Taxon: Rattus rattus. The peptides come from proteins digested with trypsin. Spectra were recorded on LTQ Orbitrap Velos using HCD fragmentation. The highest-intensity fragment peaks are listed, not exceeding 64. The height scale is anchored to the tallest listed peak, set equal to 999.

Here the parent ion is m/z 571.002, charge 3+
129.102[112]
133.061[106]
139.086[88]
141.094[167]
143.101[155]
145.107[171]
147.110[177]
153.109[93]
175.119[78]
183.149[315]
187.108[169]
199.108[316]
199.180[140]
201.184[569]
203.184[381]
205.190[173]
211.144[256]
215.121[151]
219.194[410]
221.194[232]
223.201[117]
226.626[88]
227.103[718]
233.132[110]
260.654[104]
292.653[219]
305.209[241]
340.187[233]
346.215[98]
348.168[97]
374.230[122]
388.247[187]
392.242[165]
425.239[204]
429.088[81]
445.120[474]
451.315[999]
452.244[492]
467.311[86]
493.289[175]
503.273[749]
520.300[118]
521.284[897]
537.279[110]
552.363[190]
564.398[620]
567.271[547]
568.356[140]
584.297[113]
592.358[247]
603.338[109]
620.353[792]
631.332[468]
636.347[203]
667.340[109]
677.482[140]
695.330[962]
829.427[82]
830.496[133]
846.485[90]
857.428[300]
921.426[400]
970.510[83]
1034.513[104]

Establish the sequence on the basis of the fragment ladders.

Precursor m/z 571.002, charge 3+, neutral mass 1709.984 Da.

y series from the C-terminal end, starting value H2O + H+ (19.018):
y1 451.315: +432.297 = K(+304.21)
y2 564.398: +113.083 = L/I
y3 677.482: +113.084 = L/I
Last y ion to MH+: 1033.51 = a gap that this step does not resolve

b ions read from the N-terminal end; the starting point is a proton (1.007):
b1 452.244: +451.237 = M(+15.99) with the terminal +304.21
b2 567.271: +115.027 = D
b3 695.330: +128.059 = Q
b5 921.426: +226.096 = a gap, perhaps E + P
b6 1034.513: +113.087 = L/I
From the end of the b ladder to the whole peptide (MH+, less water): 658.47 = a gap that this step does not resolve

Reading, N- to C-terminus: [iTRAQ8plex]-M[Oxidation]DQ<226.096>LLLK[iTRAQ8plex] (unresolved stretches are given as masses). L is written for L/I.

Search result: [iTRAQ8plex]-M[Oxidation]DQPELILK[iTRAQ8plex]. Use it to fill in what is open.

PE weighs 226.095, for the gap of 226.096.
The whole peptide comes to 1709.985 Da, against 1709.984 measured.

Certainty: high
Identified fragments: y1 (451.315) | b3 (695.330) | b2-CH4SO (503.273) | y2 (564.398) | b2 (567.271) | b1 (452.244) | b3-CH4SO (631.332) | b5 (921.426) | b5-CH4SO (857.428) | cleaved tag (305.209) | internal PEL (340.187) | y3 (677.482) | a3 (667.340) | b6 (1034.513) | b6-CH4SO (970.510)